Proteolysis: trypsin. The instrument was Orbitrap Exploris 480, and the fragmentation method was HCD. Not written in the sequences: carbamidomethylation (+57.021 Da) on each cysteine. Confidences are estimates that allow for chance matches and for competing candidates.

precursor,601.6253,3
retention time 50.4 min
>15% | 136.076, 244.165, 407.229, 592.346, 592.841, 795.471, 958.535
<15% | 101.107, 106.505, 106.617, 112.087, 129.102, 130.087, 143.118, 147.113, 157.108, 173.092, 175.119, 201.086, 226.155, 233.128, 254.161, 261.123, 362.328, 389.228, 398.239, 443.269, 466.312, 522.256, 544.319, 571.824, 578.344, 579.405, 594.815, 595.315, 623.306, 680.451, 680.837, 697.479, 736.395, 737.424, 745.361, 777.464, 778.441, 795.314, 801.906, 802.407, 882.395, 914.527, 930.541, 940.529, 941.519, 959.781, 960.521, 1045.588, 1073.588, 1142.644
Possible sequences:
1) AEIEGDMGDNKVGLQAR (90%)
Mods: none | Chemical formula: C73H123N23O28S | Calculated monoisotopic mass: 1801.8629 Da | Precursor error: -4.9 ppm | Matched intensity: 7% | Bonds covered: 7 of 16
Assigned peaks:
immonium K	101.107
immonium R-NH3	112.087
y1-H2O+	157.108
a2+	173.092
y1+	175.119
b2+	201.086
y8++	443.269
y5+	544.319
y11++	594.815
y11++ isotope	595.315
y13++	680.837
y14++	745.361
y15++	801.906
y15++ isotope	802.407
Probable second peptide in the scan: RPVILTDYPK, 2+, precursor 601.35. Ions: y1+ 147.113, y2+ 244.165, b2+ 254.161, y3+ 407.229, b4+ 466.312, y4+ 522.256, y5+ 623.306, b6+ 680.451, y6+ 736.395, b7+ 795.471, b8+ 958.535